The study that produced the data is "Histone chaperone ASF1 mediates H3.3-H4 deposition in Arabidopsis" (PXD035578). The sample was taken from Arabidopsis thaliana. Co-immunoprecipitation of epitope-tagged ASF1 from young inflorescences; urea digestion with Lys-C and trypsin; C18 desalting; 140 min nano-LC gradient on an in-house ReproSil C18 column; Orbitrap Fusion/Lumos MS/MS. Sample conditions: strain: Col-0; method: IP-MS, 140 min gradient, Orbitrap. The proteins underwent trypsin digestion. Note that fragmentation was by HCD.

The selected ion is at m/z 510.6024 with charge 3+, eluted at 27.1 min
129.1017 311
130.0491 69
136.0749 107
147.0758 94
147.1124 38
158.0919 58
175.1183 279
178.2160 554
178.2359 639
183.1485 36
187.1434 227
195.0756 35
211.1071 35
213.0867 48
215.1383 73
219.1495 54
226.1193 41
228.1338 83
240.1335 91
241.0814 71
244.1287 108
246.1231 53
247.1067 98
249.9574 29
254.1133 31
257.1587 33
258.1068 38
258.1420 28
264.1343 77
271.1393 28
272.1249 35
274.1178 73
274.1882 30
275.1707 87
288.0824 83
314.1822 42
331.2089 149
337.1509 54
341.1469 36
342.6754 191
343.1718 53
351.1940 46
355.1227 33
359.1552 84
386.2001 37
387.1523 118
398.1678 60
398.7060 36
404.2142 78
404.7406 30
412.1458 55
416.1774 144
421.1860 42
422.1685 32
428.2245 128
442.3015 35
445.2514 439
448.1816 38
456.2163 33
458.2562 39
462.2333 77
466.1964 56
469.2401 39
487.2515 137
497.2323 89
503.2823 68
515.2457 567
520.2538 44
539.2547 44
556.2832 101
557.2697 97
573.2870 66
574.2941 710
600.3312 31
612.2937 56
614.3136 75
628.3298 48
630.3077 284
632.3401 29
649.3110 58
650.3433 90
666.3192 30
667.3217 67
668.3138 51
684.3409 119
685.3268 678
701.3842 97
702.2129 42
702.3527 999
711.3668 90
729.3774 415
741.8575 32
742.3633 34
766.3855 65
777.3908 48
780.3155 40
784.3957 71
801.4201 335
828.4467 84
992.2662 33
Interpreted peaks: y1 (175.1183), y2 (274.1882), y3 (331.2089), y4 (445.2514), y5 (574.2941), y6 (702.3527), y7 (801.4201), b2 (215.1383), b4 (458.2562), b5 (573.2870), b6 (630.3077), b7 (729.3774), b8 (828.4467), y1-NH3 (158.0919), y2-NH3 (257.1587), y3-NH3 (314.1822), y4-NH3 (428.2245), y5-H2O (556.2832), y5-NH3 (557.2697), y6-H2O (684.3409), y6-NH3 (685.3268), y6-H2O++ (342.6754), y7-NH3 (784.3957), b6-H2O (612.2937), b7-H2O (711.3668), a2 (187.1434), a7 (701.3842), internal-VQ (228.1338), internal-KD (244.1287), internal-QE (258.1068), internal-NGV (271.1393), internal-DGV (272.1249), internal-DDG (288.0824), internal-KDD (359.1552), internal-DDGV (387.1523), internal-KDDG (416.1774)
Leading candidate: TLKDDGVVQENGVR
Confidence: almost certain, 99%
Chemical formula: C63H108N20O24 | Error: +0.5 ppm | Share of listed intensity explained: 56% | Backbone bonds with an ion: 11 of 13 | Precursor neutral mass: 1528.785 Da